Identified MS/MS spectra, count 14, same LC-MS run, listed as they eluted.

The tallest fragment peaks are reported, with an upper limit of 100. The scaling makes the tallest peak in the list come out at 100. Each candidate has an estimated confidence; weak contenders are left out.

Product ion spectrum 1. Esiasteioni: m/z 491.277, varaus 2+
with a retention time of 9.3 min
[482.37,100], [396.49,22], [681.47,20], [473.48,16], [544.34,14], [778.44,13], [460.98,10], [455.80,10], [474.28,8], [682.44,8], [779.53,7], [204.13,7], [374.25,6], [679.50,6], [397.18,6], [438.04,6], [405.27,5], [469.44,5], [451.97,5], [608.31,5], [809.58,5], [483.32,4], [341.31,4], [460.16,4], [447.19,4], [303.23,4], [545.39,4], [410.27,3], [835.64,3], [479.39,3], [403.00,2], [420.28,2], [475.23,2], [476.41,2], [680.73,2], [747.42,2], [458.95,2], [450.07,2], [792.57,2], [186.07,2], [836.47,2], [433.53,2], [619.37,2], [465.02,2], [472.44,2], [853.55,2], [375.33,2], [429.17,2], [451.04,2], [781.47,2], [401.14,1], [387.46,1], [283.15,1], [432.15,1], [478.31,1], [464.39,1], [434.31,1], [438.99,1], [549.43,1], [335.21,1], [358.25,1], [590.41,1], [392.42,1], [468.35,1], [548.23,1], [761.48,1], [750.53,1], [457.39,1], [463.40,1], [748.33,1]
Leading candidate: ATQHGIAVGK - near certain
Calculated mass: 980.5403 Da; Explained intensity: 59%
Fragment matches:
y2: 204.13
y3: 303.23
y4: 374.25
y6: 544.34
y7: 681.47
y7++: 341.31
y8: 809.58
y8++: 405.27
y9++: 455.80
b6: 608.31
b7: 679.50
b8: 778.44
b4-H2O: 420.28
a4: 410.27
p-H2O++: 482.37
y4 iso1: 375.33
y6 iso1: 545.39
y7 iso1: 682.44
b8 iso1: 779.53

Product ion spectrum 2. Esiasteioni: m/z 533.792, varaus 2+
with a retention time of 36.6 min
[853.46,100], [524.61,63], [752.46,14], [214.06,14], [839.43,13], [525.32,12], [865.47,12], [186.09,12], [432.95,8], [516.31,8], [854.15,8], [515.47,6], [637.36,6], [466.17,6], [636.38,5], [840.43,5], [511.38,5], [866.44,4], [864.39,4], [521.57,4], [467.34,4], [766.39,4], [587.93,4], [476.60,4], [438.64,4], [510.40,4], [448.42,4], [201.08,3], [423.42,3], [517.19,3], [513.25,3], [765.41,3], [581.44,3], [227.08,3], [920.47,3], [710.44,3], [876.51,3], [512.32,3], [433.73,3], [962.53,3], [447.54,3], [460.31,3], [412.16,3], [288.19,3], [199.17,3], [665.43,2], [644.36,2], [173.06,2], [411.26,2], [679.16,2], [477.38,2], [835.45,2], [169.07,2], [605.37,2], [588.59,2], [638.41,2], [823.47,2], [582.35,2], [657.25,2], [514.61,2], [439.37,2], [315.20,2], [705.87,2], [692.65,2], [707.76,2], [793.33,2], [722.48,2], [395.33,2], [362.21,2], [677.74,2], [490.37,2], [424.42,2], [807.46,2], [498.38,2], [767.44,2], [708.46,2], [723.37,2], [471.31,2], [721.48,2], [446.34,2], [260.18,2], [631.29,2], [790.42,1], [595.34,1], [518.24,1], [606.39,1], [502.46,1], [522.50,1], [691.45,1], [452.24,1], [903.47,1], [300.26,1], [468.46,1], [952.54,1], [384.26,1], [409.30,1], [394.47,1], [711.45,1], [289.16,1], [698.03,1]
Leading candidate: NVTSELYLK - near certain
Calculated mass: 1065.5706 Da; Explained intensity: 45%
Fragment matches:
y3: 423.42
y5: 665.43
y6: 752.46
y7: 853.46
b2: 214.06
b6: 644.36
b8: 920.47
y7-H2O: 835.45
b5-H2O: 513.25
a2: 186.09
p-H2O++: 524.61

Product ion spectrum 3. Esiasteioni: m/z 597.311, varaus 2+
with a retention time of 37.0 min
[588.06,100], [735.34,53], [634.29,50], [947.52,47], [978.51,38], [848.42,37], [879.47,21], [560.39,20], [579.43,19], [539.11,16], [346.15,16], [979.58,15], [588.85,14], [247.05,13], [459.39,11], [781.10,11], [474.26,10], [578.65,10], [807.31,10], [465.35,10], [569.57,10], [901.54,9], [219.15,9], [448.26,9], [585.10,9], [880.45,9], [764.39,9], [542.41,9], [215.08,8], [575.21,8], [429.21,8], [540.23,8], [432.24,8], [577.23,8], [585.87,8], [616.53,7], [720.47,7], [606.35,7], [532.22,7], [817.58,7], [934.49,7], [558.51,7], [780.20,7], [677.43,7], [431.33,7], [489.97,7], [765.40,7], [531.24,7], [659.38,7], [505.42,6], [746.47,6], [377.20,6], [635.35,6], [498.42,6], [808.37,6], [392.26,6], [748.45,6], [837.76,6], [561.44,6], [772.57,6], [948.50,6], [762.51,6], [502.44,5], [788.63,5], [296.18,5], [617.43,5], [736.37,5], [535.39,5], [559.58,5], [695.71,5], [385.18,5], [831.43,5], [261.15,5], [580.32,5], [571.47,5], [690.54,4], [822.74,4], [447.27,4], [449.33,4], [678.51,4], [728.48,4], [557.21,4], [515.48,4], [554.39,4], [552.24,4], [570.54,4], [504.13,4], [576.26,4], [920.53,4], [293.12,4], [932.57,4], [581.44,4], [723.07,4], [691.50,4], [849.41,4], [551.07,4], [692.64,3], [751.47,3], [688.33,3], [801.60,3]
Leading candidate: FVVLTGEASDR - near certain
Calculated mass: 1192.6088 Da; Explained intensity: 45%
Fragment matches:
y3: 377.20
y4: 448.26
y5: 577.23
y6: 634.29
y7: 735.34
y8: 848.42
y9: 947.52
y9++: 474.26
b2: 247.05
b3: 346.15
b4: 459.39
b5: 560.39
b7: 746.47
y8-NH3: 831.43
b5-H2O: 542.41
b7-H2O: 728.48
a2: 219.15
p-H2O++: 588.06
b5 iso1: 561.44
y6 iso1: 635.35
y7 iso1: 736.37
y8 iso1: 849.41
y9 iso1: 948.50

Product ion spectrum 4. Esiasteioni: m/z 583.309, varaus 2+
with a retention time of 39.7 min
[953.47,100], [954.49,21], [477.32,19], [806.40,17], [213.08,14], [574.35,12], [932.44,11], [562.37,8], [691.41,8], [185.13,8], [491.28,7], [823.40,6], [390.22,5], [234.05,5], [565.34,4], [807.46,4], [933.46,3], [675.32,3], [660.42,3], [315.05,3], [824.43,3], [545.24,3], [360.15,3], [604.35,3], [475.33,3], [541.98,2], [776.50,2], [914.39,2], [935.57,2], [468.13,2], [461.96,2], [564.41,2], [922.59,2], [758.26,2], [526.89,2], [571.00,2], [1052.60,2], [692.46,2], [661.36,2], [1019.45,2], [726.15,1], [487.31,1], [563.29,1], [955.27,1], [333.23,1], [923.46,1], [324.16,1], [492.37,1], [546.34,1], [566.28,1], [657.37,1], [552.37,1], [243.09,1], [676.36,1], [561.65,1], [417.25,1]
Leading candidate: LVFDEATGVSK - near certain
Calculated mass: 1164.6027 Da; Explained intensity: 84%
Fragment matches:
y2: 234.05
y4: 390.22
y5: 491.28
y6: 562.37
y7: 691.41
y8: 806.40
y9: 953.47
y9++: 477.32
b2: 213.08
b3: 360.15
b4: 475.33
b5: 604.35
b6: 675.32
b7: 776.50
b9: 932.44
y3-H2O: 315.05
y6-NH3: 545.24
y9-H2O: 935.57
b9-H2O: 914.39
a2: 185.13
p-H2O++: 574.35
y5 iso1: 492.37
y6-NH3 iso1: 546.34
y6 iso1: 563.29
b6 iso1: 676.36
y7 iso1: 692.46
y8 iso1: 807.46
b9 iso1: 933.46
y9 iso1: 954.49

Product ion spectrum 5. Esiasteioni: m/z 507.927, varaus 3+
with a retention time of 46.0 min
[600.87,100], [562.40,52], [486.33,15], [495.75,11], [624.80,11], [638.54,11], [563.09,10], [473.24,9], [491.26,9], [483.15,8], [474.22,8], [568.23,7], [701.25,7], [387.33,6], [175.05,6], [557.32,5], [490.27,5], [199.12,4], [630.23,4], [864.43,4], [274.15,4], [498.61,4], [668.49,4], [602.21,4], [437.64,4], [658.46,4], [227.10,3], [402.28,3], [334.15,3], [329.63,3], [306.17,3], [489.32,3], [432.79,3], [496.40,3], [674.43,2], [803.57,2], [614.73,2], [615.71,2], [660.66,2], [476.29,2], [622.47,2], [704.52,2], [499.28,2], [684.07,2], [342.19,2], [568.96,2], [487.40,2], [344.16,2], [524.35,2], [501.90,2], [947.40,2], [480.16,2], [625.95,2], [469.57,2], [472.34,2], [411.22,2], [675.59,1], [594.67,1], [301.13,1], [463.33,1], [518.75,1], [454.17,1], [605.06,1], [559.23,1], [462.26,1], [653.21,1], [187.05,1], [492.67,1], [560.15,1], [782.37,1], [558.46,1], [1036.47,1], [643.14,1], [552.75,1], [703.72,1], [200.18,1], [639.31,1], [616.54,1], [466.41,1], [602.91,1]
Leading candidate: HYVDDAYTAVLVR - near certain
Calculated mass: 1520.7623 Da; Explained intensity: 25%
Fragment matches:
y1: 175.05
y2: 274.15
y3: 387.33
y4: 486.33
y5: 557.32
y6: 658.46
y6++: 329.63
b5: 630.23
b6: 701.25
b7: 864.43
b7++: 432.79
b8++: 483.15
b10++: 568.23
b11++: 624.80
b12++: 674.43
y9-NH3++ or y9-H2O++: 495.75
y4 iso1: 487.40
y5 iso1: 558.46

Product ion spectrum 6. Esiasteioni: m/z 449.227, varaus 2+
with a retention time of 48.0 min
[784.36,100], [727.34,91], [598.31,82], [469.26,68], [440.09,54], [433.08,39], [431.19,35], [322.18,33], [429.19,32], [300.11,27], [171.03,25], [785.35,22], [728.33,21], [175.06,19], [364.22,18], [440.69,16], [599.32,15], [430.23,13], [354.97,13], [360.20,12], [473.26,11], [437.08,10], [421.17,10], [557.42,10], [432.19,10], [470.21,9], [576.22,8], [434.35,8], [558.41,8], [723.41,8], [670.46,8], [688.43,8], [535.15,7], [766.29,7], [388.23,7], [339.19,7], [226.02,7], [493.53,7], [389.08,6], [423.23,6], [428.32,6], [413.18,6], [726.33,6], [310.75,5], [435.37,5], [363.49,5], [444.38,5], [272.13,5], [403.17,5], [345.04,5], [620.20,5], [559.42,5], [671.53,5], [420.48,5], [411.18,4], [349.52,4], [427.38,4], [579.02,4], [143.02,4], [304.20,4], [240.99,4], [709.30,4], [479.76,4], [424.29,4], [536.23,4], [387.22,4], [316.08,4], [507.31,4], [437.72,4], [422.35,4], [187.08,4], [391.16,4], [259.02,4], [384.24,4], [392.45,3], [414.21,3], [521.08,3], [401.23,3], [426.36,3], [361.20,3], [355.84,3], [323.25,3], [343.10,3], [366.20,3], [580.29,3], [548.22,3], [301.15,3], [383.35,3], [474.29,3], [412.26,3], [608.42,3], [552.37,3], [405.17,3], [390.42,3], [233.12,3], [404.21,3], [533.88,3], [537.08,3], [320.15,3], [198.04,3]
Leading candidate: LGEEFFR - near certain
Calculated mass: 896.4392 Da; Explained intensity: 58%
Fragment matches:
y1: 175.06
y2: 322.18
y3: 469.26
y4: 598.31
y5: 727.34
y5++: 364.22
y6: 784.36
b2: 171.03
b3: 300.11
b4: 429.19
b5: 576.22
b6: 723.41
y2-H2O: 304.20
y4-H2O: 580.29
y5-H2O: 709.30
b4-H2O: 411.18
a3: 272.13
p-H2O++: 440.09
y3 iso1: 470.21
y4 iso1: 599.32
y5 iso1: 728.33
y6 iso1: 785.35

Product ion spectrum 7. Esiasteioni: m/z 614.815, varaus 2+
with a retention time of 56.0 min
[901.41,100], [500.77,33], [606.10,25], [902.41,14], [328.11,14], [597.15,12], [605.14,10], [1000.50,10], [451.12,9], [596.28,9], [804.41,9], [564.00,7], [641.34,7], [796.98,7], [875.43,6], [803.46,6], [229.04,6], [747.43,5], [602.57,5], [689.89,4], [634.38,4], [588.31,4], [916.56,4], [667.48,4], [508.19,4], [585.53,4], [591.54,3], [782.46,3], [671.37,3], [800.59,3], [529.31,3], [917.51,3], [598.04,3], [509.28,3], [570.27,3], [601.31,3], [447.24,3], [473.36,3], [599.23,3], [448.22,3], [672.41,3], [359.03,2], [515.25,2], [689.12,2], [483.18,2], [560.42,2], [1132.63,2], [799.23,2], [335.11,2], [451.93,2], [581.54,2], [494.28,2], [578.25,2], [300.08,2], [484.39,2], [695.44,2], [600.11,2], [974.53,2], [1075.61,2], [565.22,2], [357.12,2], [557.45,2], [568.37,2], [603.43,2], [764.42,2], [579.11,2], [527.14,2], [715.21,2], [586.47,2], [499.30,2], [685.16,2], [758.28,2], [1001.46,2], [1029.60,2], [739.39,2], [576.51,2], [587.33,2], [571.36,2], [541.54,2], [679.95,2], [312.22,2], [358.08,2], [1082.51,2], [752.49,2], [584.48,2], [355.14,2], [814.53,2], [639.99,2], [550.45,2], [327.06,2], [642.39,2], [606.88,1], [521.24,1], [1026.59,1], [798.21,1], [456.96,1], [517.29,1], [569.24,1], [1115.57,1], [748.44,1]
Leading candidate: IDVPYPFYSK - near certain
Calculated mass: 1227.6176 Da; Explained intensity: 50%
Fragment matches:
y5: 641.34
y6: 804.41
y7: 901.41
y7++: 451.12
y8: 1000.50
y8++: 500.77
b2: 229.04
b3: 328.11
b5: 588.31
b5-H2O: 570.27
a3: 300.08
p-H2O++: 606.10
y5 iso1: 642.39
y7 iso1: 902.41
y8 iso1: 1001.46

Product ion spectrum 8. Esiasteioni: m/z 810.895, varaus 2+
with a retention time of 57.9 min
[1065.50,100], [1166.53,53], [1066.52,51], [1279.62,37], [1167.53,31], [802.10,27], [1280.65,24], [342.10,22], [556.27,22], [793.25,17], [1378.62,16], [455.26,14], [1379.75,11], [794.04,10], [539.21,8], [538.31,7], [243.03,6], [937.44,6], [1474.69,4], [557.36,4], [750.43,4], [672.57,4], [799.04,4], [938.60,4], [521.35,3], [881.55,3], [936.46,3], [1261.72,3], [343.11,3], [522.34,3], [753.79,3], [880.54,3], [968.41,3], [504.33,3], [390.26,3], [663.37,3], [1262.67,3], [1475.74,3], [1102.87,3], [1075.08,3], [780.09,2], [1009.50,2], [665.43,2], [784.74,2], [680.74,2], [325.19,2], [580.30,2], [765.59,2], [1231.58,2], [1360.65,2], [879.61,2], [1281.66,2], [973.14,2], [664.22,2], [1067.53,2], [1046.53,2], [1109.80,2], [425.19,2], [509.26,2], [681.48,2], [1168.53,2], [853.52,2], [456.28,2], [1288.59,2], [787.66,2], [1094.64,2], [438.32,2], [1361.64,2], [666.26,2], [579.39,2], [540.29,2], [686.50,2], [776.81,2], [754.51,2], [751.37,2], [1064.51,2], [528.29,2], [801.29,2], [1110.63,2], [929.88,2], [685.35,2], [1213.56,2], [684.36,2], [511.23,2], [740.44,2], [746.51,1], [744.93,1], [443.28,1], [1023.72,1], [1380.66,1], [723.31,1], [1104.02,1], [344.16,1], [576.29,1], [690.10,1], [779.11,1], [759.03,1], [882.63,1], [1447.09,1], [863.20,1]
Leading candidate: NQVLTPSMSSWGWK - near certain
Calculated mass: 1619.7766 Da; Explained intensity: 75%
Fragment matches:
y3: 390.26
y5: 663.37
y6: 750.43
y7: 881.55
y8: 968.41
y9: 1065.50
y10: 1166.53
y11: 1279.62
y12: 1378.62
y13++: 753.79
b2: 243.03
b3: 342.10
b4: 455.26
b5: 556.27
b11: 1231.58
b13: 1474.69
y11-H2O: 1261.72
y12-H2O: 1360.65
b3-NH3: 325.19
b5-H2O: 538.31
b5-NH3: 539.21
p-H2O++: 802.10
b4 iso1: 456.28
b5-NH3 iso1: 540.29
b5 iso1: 557.36
y6 iso1: 751.37
y7 iso1: 882.63
y9 iso1: 1066.52
y10 iso1: 1167.53
y11 iso1: 1280.65
y12 iso1: 1379.75
b13 iso1: 1475.74

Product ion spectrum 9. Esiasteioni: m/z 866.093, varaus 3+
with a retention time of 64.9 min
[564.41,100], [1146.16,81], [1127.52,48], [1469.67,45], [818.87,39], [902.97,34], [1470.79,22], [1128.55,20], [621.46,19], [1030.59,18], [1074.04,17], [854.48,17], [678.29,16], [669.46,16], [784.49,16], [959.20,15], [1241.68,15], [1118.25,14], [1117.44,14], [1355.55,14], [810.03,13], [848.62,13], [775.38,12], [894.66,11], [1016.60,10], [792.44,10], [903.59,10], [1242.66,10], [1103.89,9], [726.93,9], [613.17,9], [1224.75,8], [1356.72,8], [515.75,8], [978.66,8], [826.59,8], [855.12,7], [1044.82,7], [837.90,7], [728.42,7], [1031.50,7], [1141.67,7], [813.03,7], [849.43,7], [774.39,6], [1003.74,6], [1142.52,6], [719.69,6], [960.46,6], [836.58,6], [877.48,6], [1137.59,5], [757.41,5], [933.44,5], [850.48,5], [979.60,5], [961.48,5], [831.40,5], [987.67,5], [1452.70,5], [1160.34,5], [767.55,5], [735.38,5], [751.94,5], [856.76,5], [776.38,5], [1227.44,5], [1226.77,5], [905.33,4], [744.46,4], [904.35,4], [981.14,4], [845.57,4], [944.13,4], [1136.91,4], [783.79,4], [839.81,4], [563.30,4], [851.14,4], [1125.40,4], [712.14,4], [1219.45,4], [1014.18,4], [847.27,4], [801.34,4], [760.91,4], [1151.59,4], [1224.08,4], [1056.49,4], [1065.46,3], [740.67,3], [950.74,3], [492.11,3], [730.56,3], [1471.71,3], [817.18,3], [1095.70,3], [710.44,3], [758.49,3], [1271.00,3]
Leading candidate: YNITNSVWYTLNPPPSSVTTDAR - near certain
Calculated mass: 2595.2605 Da; Explained intensity: 44%
Fragment matches:
y5: 563.30
y9: 933.44
y10: 1030.59
y10++: 515.75
y11: 1127.52
y11++: 564.41
y12: 1241.68
y12++: 621.46
y14++: 728.42
y15++: 810.03
y16++: 902.97
y20++: 1103.89
b4: 492.11
b7: 792.44
b11: 1355.55
b12: 1469.67
b7-H2O: 774.39
b8-H2O: 960.46
b17-H2O++: 959.20
b11++ or y13++: 678.29
y10 iso1: 1031.50
y11 iso1: 1128.55
b11 iso1: 1356.72
b12 iso1: 1470.79

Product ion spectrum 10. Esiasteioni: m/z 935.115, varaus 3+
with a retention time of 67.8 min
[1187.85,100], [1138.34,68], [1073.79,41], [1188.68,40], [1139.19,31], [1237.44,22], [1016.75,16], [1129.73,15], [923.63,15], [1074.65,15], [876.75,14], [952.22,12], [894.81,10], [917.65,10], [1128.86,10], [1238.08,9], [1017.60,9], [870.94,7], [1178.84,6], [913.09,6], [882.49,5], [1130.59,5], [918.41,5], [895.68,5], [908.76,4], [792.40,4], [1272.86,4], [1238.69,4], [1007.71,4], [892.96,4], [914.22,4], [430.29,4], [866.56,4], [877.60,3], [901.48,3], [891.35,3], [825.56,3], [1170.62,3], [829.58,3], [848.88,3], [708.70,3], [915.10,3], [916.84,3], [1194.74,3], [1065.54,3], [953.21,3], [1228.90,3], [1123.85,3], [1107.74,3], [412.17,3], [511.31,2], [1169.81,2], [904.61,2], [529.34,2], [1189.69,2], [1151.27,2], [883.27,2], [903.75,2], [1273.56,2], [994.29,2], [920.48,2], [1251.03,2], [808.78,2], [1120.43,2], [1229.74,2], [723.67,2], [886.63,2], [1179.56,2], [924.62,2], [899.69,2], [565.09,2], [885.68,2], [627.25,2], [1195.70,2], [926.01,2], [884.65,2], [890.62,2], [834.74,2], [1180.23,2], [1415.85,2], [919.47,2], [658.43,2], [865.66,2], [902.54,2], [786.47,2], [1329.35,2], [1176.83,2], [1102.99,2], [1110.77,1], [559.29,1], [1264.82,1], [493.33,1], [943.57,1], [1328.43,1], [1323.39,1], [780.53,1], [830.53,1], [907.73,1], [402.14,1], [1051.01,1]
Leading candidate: ASTAVVENEDGDTVGMVSVLSDITHEK - near certain
Calculated mass: 2802.3229 Da; Explained intensity: 46%
Fragment matches:
y10: 1128.86
y13++: 708.70
y17++: 894.81
y18++: 952.22
y21++: 1138.34
y22++: 1187.85
y23++: 1237.44
y25-H2O+++: 876.75
b12-H2O: 1170.62
b10 or y19++: 1016.75
b11 or y20++: 1073.79

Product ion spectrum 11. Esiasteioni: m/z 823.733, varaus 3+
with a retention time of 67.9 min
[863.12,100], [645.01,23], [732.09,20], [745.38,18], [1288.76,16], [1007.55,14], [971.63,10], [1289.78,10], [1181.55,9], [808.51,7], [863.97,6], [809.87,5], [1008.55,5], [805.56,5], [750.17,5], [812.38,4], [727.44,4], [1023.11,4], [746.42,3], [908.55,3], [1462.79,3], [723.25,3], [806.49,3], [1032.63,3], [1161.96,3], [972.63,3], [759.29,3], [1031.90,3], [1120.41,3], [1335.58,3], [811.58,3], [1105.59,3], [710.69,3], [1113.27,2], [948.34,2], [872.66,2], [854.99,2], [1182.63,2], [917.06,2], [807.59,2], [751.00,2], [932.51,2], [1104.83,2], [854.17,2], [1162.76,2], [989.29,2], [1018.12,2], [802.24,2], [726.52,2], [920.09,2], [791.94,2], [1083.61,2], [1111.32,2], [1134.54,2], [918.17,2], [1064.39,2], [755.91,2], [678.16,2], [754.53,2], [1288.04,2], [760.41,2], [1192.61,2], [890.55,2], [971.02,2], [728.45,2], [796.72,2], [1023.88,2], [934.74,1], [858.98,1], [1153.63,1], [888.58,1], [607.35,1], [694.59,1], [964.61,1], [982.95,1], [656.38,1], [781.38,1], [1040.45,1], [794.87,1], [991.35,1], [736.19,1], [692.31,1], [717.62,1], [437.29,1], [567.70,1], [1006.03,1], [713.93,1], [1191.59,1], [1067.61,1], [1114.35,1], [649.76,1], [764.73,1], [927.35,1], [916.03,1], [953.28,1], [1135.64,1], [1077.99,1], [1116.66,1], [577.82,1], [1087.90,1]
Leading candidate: MVADASGIYVC[+71.0371]PGYYNSSIFLK - near certain
Calculated mass: 2468.1756 Da; Explained intensity: 63%
Fragment matches:
y7: 808.51
y8: 971.63
y11: 1288.76
y11++: 645.01
y12: 1462.79
y12++: 732.09
y14++: 863.12
b8: 745.38
b9: 908.55
b10: 1007.55
b11: 1181.55
b13: 1335.58
b20++: 1105.59
b8-H2O: 727.44
b19-H2O++: 1023.11
b8-H2O iso1: 728.45
b8 iso1: 746.42
y8 iso1: 972.63
b10 iso1: 1008.55
b11 iso1: 1182.63
y11 iso1: 1289.78

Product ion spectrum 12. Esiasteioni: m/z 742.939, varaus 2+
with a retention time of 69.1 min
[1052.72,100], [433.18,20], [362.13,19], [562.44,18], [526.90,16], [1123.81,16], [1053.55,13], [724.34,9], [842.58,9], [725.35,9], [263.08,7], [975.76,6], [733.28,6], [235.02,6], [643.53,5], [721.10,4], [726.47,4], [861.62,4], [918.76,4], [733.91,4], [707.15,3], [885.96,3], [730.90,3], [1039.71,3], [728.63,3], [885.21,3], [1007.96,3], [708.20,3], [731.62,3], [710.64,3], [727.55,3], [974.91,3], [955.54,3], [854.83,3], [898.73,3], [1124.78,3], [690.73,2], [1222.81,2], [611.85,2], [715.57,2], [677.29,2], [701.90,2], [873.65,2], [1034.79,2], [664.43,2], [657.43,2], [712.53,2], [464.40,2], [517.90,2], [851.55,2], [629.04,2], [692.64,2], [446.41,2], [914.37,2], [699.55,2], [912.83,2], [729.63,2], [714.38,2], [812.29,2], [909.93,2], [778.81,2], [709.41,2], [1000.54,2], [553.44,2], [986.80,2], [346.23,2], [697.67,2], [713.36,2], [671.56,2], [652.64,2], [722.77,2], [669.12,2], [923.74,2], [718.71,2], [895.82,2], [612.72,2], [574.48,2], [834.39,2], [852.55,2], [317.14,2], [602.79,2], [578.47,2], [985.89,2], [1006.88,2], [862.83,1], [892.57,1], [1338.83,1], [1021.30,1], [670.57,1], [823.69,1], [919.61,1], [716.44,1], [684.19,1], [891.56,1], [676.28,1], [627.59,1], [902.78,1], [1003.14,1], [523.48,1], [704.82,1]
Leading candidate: DFVAPLTPVVSVIK - near certain
Calculated mass: 1483.8650 Da; Explained intensity: 58%
Fragment matches:
y4: 446.41
y8: 842.58
y9: 955.54
y10: 1052.72
y10++: 526.90
y11: 1123.81
y11++: 562.44
y12: 1222.81
b2: 263.08
b3: 362.13
b4: 433.18
b6: 643.53
b10: 1039.71
y7-NH3: 724.34
y10-H2O: 1034.79
a2: 235.02
y10 iso1: 1053.55
y11 iso1: 1124.78

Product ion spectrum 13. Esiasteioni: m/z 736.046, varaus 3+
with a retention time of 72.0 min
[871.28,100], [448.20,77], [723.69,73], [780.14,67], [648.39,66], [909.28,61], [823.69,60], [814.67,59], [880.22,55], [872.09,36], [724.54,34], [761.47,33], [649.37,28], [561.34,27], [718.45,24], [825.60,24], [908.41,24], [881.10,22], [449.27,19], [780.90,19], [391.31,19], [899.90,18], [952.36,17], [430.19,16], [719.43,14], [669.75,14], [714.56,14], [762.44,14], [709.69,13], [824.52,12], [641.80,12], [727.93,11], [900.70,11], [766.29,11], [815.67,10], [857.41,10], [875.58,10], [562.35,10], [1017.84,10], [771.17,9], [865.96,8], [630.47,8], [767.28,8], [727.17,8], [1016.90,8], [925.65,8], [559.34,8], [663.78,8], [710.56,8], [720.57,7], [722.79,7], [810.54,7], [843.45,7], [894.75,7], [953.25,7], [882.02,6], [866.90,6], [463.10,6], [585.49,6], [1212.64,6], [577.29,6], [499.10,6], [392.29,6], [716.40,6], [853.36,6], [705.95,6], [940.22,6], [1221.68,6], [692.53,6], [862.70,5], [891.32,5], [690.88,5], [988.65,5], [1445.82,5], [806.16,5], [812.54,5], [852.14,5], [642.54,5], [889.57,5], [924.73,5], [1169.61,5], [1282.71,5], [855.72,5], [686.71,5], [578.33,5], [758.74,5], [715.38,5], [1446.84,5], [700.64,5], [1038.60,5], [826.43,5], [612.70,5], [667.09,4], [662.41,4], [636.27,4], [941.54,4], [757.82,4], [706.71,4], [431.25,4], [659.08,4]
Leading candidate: SLQEPEKIIDEYISLGSER - near certain
Calculated mass: 2205.1165 Da; Explained intensity: 58%
Fragment matches:
y3: 391.31
y4: 448.20
y5: 561.34
y6: 648.39
y7: 761.47
y17+++: 669.75
b7: 812.54
b8: 925.65
b9: 1038.60
b11: 1282.71
b12: 1445.82
b12++: 723.69
b13++: 780.14
b14++: 823.69
b15++: 880.22
b17++: 952.36
b18++: 1016.90
y6-H2O: 630.47
y15-H2O++: 865.96
b12-H2O++: 714.56
b13-H2O++: 771.17
b14-H2O++: 814.67
b15-H2O++: 871.28
y4-H2O or a4: 430.19
b11++ or y11++: 641.80
b16++ or b8-NH3: 908.41
y3 iso1: 392.29
y4 iso1: 449.27
y5 iso1: 562.35
y6 iso1: 649.37
y7 iso1: 762.44
b12 iso1: 1446.84

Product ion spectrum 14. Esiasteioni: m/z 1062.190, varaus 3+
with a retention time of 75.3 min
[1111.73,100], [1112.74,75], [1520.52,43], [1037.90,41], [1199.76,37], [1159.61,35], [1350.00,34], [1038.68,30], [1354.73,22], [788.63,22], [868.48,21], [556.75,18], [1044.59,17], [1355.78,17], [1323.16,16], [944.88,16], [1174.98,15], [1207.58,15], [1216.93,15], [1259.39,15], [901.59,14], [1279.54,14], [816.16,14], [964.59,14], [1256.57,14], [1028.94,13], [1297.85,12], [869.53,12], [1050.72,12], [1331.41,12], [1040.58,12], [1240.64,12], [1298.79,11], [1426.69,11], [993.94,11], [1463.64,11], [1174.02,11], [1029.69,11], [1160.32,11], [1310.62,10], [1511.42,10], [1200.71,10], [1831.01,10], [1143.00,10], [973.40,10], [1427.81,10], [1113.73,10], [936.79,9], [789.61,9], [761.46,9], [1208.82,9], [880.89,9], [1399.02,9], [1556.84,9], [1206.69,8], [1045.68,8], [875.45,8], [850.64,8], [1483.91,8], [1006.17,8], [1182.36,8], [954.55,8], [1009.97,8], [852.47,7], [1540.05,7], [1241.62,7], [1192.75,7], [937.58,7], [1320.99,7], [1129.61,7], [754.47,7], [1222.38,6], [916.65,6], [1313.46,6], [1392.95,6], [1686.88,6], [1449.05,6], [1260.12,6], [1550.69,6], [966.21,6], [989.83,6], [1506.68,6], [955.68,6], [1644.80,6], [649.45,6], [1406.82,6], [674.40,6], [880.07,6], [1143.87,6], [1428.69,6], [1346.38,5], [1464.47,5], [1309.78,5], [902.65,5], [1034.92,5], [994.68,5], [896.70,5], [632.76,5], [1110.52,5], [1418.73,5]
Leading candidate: YVFDTQNPYANIEFQGGEPLLNWDIIK - near certain
Calculated mass: 3183.5553 Da; Explained intensity: 42%
Fragment matches:
y5: 674.40
y6: 788.63
y7: 901.59
y9: 1111.73
y10: 1240.64
y11: 1297.85
y11++: 649.45
y12: 1354.73
y15++: 880.07
y16++: 936.79
y17++: 993.94
y26++: 1511.42
b6: 754.47
b7: 868.48
b11: 1313.46
b12: 1426.69
b15: 1831.01
b16++: 944.88
b17++: 973.40
b18++: 1037.90
b20++: 1143.00
b22++: 1256.57
b24++: 1406.82
b25++: 1463.64
y6 iso1: 789.61
b7 iso1: 869.53
y7 iso1: 902.65
y9 iso1: 1112.74
y10 iso1: 1241.62
y11 iso1: 1298.79
y12 iso1: 1355.78
b12 iso1: 1427.81

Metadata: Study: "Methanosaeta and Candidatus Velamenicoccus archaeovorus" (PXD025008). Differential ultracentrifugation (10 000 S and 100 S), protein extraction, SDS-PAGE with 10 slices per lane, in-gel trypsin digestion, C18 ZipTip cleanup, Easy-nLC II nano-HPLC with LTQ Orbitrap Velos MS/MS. Proteolytic enzyme: trypsin. Instrument: LTQ Orbitrap Velos; fragmentation: CID. The fragment scans are low resolution (about ±0.5 m/z).